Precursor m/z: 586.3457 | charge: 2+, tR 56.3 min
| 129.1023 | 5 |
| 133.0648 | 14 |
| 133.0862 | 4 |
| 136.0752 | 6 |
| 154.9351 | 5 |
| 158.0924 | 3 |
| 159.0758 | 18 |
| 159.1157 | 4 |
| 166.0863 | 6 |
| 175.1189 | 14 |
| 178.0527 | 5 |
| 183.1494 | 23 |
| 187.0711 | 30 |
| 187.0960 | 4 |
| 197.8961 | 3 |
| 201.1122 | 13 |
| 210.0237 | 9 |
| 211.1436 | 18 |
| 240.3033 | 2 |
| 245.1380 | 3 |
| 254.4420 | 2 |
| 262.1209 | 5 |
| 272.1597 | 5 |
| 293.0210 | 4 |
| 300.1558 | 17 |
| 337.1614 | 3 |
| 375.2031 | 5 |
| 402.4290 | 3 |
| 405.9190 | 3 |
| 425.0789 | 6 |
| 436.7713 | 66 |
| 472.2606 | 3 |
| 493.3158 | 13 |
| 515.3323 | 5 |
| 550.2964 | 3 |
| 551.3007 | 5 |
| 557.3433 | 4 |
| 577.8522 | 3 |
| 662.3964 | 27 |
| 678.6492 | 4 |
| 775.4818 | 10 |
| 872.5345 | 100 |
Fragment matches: 175.1189 y(1); 515.3323 y(4); 662.3964 y(5); 775.4818 y(6); 872.5345 y(7); 436.7713 y(7)^2; 493.3158 y(8)^2; 187.0711 b(2); 300.1558 b(3); 158.0924 y(1)-NH3; 159.0758 a(2); 272.1597 a(3); 183.1494 LP-CO internal; 211.1436 LP internal; 262.1209 FN internal; 375.2031 LFN internal
Candidate: DALPLFNLLR (confidence 0.99)
Mods: none | Chemical formula: C55H90N14O14 | Calculated monoisotopic mass: 1170.6761 Da | Error: +0.6 ppm | Intensity explained: 74% | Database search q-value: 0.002 | Protein: Golgi to ER traffic protein 4 homolog (DDB_G0281815, Q54TH4) | Neutral mass: 1170.677 Da

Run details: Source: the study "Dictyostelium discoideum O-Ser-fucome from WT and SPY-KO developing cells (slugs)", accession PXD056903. The sample comes from Dictyostelium discoideum. Conditions of this sample: strain: AX3; genotype: wild type; treatment: immunoprecipitation with anti-O-Ser-fucose antibody; extract: anti-FOS immunoprecipitate. The protease used was trypsin. The peptide ions were fragmented by HCD; the mass spectrometer was Q Exactive Plus.